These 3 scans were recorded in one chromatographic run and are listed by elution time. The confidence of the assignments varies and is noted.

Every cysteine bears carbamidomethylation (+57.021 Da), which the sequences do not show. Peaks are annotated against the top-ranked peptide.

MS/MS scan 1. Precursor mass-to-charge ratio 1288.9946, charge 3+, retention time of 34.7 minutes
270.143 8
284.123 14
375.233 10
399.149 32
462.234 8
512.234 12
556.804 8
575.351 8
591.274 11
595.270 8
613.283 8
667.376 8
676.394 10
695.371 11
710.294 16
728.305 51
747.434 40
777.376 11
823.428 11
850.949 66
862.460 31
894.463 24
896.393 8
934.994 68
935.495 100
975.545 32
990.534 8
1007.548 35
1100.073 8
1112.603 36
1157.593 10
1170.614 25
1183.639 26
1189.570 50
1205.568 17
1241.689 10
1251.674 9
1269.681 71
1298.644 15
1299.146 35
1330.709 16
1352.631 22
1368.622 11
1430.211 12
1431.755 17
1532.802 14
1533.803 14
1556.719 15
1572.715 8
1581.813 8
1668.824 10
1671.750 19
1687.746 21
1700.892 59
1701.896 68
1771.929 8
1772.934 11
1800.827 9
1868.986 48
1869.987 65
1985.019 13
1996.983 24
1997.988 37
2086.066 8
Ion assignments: none made
Top hit: none found

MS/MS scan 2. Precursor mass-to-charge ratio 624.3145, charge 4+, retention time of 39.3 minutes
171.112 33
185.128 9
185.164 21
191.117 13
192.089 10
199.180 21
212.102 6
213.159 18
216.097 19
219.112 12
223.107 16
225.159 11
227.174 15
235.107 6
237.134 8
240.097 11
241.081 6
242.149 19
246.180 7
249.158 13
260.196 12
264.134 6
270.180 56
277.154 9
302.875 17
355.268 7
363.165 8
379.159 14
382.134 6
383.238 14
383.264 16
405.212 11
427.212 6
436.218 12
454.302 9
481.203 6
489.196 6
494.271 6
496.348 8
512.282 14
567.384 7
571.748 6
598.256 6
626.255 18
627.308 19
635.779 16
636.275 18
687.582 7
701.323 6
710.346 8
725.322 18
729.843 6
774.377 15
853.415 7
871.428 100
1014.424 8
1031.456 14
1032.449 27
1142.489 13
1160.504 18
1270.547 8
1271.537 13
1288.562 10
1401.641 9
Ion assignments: [(871.428, "y7"), (270.180, "b3"), (171.112, "b2"), (199.180, "internal-LI-CO"), (185.164, "internal-LV-CO"), (242.149, "internal-LQ"), (216.097, "internal-SQ"), (627.308, "y5"), (213.159, "internal-LV"), (1160.504, "y9"), (626.255, "internal-PFDEH"), (725.322, "internal-PFDEHV"), (636.275, "y10-NH3++"), (383.264, "b4"), (635.779, "y10-H2O++"), (227.174, "internal-LI"), (774.377, "y6"), (512.282, "y4"), (1031.456, "y8"), (379.159, "internal-SQY"), (383.238, "y3"), (249.158, "internal-YL-CO"), (191.117, "internal-AF-CO"), (1142.489, "y9-H2O"), (1271.537, "y10-NH3"), (219.112, "internal-AF"), (436.218, "y7++"), (405.212, "internal-QYL"), (1288.562, "y10"), (277.154, "internal-YL"), (185.128, "internal-IA"), (1401.641, "y11"), (363.165, "internal-FSQ"), (1014.424, "y8-NH3"), (237.134, "internal-HV"), (1270.547, "y10-H2O"), (496.348, "b5"), (567.384, "b6"), (246.180, "y2"), (853.415, "y7-H2O"), (355.268, "a4"), (489.196, "internal-PFDE"), (235.107, "internal-FS"), (701.323, "y11++"), (382.134, "internal-DEH"), (571.748, "y9-H2O++"), (494.271, "y4-H2O"), (481.203, "internal-DEHV"), (427.212, "y7-H2O++")]
Top hit: GLVLIAFSQYLQQ[Deamidated]CPFDEHVK at M+1
Conf.: 0.80
Other candidates: GLVLIAFSQ[Deamidated]YLQQ[Deamidated]CPFDEHVK, probability 0.05
Protein match: Albumin (ALB, P02769)

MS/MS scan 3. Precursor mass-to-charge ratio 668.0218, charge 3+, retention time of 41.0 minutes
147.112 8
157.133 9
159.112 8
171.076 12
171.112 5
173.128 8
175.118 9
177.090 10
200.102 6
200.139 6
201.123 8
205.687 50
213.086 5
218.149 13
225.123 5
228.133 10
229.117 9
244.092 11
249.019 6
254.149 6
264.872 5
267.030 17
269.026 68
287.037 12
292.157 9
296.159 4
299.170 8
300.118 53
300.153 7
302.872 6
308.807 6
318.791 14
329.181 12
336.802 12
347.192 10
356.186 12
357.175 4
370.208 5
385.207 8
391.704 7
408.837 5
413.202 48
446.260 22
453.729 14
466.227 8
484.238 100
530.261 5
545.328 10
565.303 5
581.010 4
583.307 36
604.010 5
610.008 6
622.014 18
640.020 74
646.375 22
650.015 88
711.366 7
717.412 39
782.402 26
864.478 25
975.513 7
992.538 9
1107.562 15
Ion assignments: [(484.238, "b5"), (300.118, "b3"), (413.202, "b4"), (717.412, "y7"), (583.307, "b6"), (782.402, "b8"), (864.478, "y8"), (446.260, "y4"), (646.375, "y6"), (1107.562, "y10"), (218.149, "y2"), (171.076, "b2"), (329.181, "y3-H2O"), (244.092, "internal-DQ"), (347.192, "y3"), (545.328, "y5"), (228.133, "internal-VQ"), (229.117, "internal-LD"), (992.538, "y9"), (147.112, "y1"), (466.227, "b5-H2O"), (299.170, "internal-AVQ"), (385.207, "a4"), (201.123, "y2-NH3"), (711.366, "b7"), (975.513, "y9-NH3"), (300.153, "internal-GEL"), (200.102, "internal-QA"), (200.139, "y2-H2O"), (370.208, "internal-AVQA"), (171.112, "internal-AV"), (357.175, "internal-LDQ")]
Top hit: [Delta:H(2)C(2)]-SGELAVQALDQFATVVEAK
Conf.: 0.90
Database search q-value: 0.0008
Protein match: Very long-chain specific acyl-CoA dehydrogenase, mitochondrial (Acadvl, P50544)

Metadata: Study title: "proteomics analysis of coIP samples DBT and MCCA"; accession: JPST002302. Derived from Mus musculus. Sample details: genotype: wild type; treatment: anti-DBT antibody pull-down. Enzymatic digestion was performed using trypsin. Acquired on Q Exactive with HCD.